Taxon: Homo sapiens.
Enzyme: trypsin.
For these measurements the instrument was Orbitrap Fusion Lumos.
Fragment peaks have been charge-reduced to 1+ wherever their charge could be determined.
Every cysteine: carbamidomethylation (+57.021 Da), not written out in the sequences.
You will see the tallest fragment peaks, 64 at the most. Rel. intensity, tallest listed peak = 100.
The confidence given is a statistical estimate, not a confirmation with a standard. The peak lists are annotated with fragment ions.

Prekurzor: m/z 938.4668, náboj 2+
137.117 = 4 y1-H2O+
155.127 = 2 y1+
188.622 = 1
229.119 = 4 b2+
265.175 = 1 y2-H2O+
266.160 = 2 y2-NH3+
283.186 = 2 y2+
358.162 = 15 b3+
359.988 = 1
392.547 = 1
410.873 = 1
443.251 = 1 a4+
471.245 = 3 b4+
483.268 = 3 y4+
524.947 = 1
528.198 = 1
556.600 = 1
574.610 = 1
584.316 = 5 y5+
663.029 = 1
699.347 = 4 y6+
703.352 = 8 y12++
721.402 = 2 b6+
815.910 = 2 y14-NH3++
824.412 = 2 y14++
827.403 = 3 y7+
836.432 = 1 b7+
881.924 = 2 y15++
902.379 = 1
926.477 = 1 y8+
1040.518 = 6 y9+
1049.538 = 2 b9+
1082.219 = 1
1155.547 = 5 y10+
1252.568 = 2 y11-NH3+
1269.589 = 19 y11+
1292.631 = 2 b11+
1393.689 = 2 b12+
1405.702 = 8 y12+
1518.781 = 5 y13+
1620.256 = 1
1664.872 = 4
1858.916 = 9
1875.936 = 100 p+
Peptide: IDEIK[Label:13C(6)15N(2)]NDNVQDTAEQK[Label:13C(6)15N(2)]
Probability correct: 0.99
Also possible: none in contention
Modifications: a heavy SILAC label on K5 and a heavy SILAC label on K16
Elemental formula: C64[13C]12H126N18[15N]4O32
Calculated mass: 1874.9192 Da
Precursor mass error: -0.1 ppm
Explained intensity: 89%
Protein match: Tumor necrosis factor receptor superfamily member 6 (FAS, P25445)
Precursor neutral mass: 1874.919 Da
Stretches of unproven order: A13-E14